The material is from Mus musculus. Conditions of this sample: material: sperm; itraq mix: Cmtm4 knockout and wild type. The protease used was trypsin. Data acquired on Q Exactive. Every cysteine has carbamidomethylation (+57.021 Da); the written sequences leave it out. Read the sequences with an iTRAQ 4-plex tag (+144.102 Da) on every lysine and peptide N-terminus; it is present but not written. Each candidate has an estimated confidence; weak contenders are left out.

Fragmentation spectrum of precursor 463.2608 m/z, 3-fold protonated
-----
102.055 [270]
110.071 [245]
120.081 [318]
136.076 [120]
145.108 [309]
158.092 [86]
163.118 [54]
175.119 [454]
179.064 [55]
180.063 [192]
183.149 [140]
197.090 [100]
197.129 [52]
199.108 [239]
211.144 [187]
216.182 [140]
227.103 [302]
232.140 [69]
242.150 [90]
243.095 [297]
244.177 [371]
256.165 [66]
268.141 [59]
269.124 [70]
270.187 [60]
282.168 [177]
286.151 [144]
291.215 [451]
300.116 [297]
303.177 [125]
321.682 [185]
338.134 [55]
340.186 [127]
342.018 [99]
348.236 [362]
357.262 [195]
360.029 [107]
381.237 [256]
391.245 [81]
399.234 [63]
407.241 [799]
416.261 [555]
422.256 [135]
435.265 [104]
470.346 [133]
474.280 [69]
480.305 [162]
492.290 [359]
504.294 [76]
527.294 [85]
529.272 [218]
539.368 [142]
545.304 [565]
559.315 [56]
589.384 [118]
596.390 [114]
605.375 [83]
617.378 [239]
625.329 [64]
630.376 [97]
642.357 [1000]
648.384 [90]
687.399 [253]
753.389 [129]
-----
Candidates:
  VYPLEPELQR (0.99)
Formula: C61[13C]3H102N15[15N]O18
Fragment annotation: 102.055: imm. E, 136.076: imm. Y, 145.108: intact tag, 158.092: y1-NH3, 175.119: y1, 183.149: int. PL-CO, 199.108: int. EP-CO, 211.144: int. PL, 216.182: a1, 227.103: int. EP, 242.150: int. LQ, 244.177: b1, 286.151: y2-NH3, 303.177: y2, 321.682: y5++, 340.186: int. PLE, 399.234: y3-NH3, 407.241: b2, 416.261: y3, 504.294: b3, 527.294: y4-H2O, 545.304: y4, 589.384: a4, 617.378: b4, 625.329: y5-NH3, 642.357: y5, 753.389: y6-H2O